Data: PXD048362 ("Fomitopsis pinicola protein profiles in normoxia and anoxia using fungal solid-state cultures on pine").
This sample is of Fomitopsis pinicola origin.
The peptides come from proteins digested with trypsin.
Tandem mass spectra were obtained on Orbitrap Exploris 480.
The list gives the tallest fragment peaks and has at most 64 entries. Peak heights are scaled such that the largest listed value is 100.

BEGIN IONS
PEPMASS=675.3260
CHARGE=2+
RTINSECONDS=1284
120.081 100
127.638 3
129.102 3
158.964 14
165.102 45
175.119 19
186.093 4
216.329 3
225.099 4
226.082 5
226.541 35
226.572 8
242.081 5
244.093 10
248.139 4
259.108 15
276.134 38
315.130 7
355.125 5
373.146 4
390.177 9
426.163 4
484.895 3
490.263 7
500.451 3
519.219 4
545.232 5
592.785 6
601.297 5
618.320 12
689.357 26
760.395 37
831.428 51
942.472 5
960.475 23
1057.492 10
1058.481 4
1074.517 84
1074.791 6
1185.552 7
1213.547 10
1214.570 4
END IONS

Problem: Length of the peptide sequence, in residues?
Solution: It contains 12 residues.

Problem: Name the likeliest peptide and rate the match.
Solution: FQNEAAAQSVER
Estimated confidence: 99%
Next best: -

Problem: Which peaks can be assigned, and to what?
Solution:
m/z 175.12: y1
m/z 490.26: y4
m/z 618.32: y5
m/z 689.36: y6
m/z 760.40: y7
m/z 831.43: y8
m/z 960.48: y9
m/z 1074.52: y10
m/z 276.13: b2
m/z 390.18: b3
m/z 519.22: b4
m/z 601.30: y5-NH3
m/z 942.47: y9-H2O
m/z 1057.49: y10-NH3
m/z 1185.55: y11-NH3
m/z 592.79: y11-H2O(2+)
m/z 259.11: b2-NH3
m/z 373.15: b3-NH3
m/z 248.14: a2
m/z 226.08: NE-H2O internal
m/z 244.09: NE internal
m/z 315.13: NEA internal
m/z 120.08: Imm-F

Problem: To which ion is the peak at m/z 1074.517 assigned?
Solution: m/z 1074.517 represents y10, namely the last 10 residues (NEAAAQSVER), charge 1+.

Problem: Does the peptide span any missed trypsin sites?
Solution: None present.

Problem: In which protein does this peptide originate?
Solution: TPR-like protein (DAEQUDRAFT_432604, A0A165NGL0, Daedalea quercina), residues 220 to 231.

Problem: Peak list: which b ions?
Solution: b2, b3 and b4.